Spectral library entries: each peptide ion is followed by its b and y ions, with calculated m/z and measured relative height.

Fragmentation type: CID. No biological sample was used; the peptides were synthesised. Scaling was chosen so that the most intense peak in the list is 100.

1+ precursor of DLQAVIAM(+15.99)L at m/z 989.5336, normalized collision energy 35
357.177,1% b3
428.214,7% b4
463.258,5% y4
527.282,23% b5
562.327,4% y5
633.364,4% y6
640.366,36% b6
711.404,37% b7
761.423,6% y7
858.439,100% b8
874.507,2% y8

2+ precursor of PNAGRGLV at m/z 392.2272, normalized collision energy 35
118.086,5% y1
212.103,51% b2
248.635,2% b5++
277.146,1% b6++
283.140,16% b3
333.688,37% b7++
343.701,10% y7++
444.293,1% y4
496.263,2% b5
501.314,40% y5
553.284,2% b6
572.352,100% y6
666.368,12% b7
686.394,55% y7

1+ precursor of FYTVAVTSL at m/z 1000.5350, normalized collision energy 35
311.139,2% b2
412.187,6% b3
419.250,6% y4
490.287,12% y5
511.255,6% b4
582.292,40% b5
589.356,10% y6
681.361,100% b6
690.403,10% y7
782.408,64% b7
869.440,86% b8

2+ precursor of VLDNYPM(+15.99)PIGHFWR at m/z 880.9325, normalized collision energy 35
361.198,2% y2
442.230,1% b4
508.267,5% y3
578.790,8% y9++
605.293,10% b5
645.326,4% y4
660.321,3% y10++
702.346,17% y5
717.343,8% y11++
774.856,8% y12++
815.431,1% y6
831.398,3% y13++
849.381,100% b7
912.484,20% y7
1059.519,5% y8
1156.572,40% y9
1253.598,3% b11
1319.635,2% y10
1400.667,2% b12
1586.746,2% b13

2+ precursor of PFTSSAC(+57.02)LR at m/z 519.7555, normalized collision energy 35
175.119,1% y1
245.128,25% b2
288.203,2% y2
346.176,13% b3
347.171,1% y6++
397.695,2% y7++
433.208,3% b4
448.234,6% y3
471.229,1% y8++
591.277,1% b6
606.303,15% y5
693.335,29% y6
794.383,100% y7
864.392,1% b8
941.451,11% y8

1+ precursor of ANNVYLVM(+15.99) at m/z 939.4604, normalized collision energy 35
378.206,10% y3
399.199,4% b4
541.269,34% y4
562.262,15% b5
640.337,9% y5
675.346,46% b6
754.380,4% y6
774.414,100% b7

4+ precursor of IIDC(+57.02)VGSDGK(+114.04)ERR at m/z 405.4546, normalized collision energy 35
227.175,7% b2
321.165,3% y7+++
340.172,12% y8+++
342.202,1% b3
380.215,5% y5++
426.539,1% y10+++
437.728,8% y6++
464.881,31% y11+++
481.244,23% y7++
502.233,20% b4
509.755,100% y8++
559.289,8% y9++
601.301,2% b5

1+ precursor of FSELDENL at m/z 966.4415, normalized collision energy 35
364.150,4% b3
375.187,8% y3
477.234,21% b4
490.214,13% y4
592.261,43% b5
603.298,32% y5
721.304,80% b6
732.341,26% y6
819.373,85% y7
835.347,100% b7

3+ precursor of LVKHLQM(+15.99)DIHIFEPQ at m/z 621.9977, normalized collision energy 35
244.129,10% y2
491.263,1% b8++
547.805,1% b9++
573.268,15% y9++
591.398,1% b5
672.876,6% b11++
746.411,6% b12++
810.932,100% b13++
826.417,2% y13++
859.458,13% b14++

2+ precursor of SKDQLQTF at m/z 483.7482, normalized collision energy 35
166.086,46% y1
216.134,23% b2
230.114,1% b4++
267.134,89% y2
331.161,2% b3
350.685,3% b6++
395.193,37% y3
401.209,31% b7++
440.232,5% y7++
459.220,21% b4
508.277,17% y4
572.304,48% b5
636.335,2% y5
700.362,100% b6
751.362,34% y6
801.410,52% b7

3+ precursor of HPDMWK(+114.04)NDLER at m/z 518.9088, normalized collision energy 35
175.119,9% y1
235.119,12% b2
304.162,15% y2
323.661,2% y5++
334.136,3% b5++
350.146,7% b3
417.246,40% y3
444.730,28% y6++
455.205,44% b6++
481.186,100% b4
512.227,22% b7++
532.273,33% y4
537.770,8% y7++
569.740,17% b8++
603.290,18% y8++
626.282,4% b9++
646.315,84% y5
660.804,11% y9++
667.266,32% b5
690.804,4% b10++
709.330,49% y10++
888.453,5% y6
909.404,3% b6

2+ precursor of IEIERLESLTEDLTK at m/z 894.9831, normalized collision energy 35
361.245,21% y3
476.271,21% y4
485.261,2% b4
485.764,2% b8++
542.306,1% b9++
574.806,1% y10++
592.830,3% b10++
605.314,9% y5
641.362,20% b5
652.856,18% y11++
657.351,1% b11++
706.362,25% y6
714.864,12% b12++
717.378,2% y12++
754.446,8% b6
771.406,4% b13++
773.920,74% y13++
819.446,10% y7
821.930,8% b14++
838.441,5% y14++
883.488,67% b7
906.478,33% y8
970.520,13% b8
1035.520,6% y9
1083.604,53% b9
1148.604,13% y10
1184.652,22% b10
1304.706,4% y11
1313.695,48% b11
1428.722,100% b12
1433.748,1% y12
1541.806,49% b13
1546.832,4% y13
1642.853,19% b14